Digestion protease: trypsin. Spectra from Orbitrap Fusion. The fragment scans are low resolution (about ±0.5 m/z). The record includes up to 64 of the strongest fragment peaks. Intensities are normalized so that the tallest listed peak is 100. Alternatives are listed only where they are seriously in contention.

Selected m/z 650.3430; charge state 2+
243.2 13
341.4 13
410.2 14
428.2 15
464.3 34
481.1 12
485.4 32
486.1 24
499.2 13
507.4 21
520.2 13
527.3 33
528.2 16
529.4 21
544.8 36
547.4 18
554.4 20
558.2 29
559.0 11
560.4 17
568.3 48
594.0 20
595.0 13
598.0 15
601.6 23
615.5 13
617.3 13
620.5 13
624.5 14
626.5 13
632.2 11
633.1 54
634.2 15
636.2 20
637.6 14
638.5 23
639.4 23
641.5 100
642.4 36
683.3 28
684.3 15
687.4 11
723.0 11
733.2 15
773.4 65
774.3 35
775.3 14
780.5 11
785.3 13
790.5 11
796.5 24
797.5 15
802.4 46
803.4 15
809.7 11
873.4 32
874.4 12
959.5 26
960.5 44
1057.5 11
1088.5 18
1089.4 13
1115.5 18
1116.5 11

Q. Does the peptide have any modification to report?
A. No, none.

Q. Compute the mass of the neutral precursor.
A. From (m/z − 1.00728) × 2 we get 1298.671 Da.

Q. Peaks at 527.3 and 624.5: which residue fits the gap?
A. Observed 97.2, residue mass 97.1, matched to proline (P).

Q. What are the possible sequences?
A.
1. IAAGDVPETIEGK (99%)

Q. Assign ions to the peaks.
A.
410.2 → b5-H2O
428.2 → b5
527.3 → b6
528.2 → b6 isotope
529.4 → y5-H2O
547.4 → y5
594.0 → y12++
624.5 → b7
641.5 → precursor-H2O++
773.4 → y7
774.3 → y7 isotope
1115.5 → y11
1116.5 → y11 isotope

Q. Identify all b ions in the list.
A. b5, b6 and b7.